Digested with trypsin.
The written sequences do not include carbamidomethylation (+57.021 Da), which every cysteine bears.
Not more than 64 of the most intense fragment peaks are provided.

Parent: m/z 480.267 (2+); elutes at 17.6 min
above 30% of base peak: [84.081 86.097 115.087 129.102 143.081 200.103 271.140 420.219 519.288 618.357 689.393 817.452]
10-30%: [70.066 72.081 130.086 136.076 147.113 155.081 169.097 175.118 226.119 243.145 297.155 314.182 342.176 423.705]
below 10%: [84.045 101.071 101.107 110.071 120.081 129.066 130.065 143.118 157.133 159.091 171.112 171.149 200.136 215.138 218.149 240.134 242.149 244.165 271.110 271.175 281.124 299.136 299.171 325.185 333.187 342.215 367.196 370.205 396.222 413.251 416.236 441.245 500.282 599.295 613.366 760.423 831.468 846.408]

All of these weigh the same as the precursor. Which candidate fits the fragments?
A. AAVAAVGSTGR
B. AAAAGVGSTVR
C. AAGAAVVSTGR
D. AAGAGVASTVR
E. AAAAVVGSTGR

Best fit: C
Matched b and y ions: 6 for A, 7 for B, 13 for C, 7 for D and 5 for E.

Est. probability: 0.99
Marked peaks: 175.118 [y1], 333.187 [y3], 420.219 [y4], 519.288 [y5], 618.357 [y6], 689.393 [y7], 760.423 [y8], 817.452 [y9], 143.081 [b2], 200.103 [b3], 271.140 [b4], 342.176 [b5], 441.245 [b6], 115.087 [a2], 243.145 [a4], 314.182 [a5], 413.251 [a6], 101.071 [int AG-CO], 129.066 [int AG], 143.118 [int AV-CO], 171.112 [int AV], 242.149 [int AAV], 299.171 [int GAAV], 72.081 [immonium V]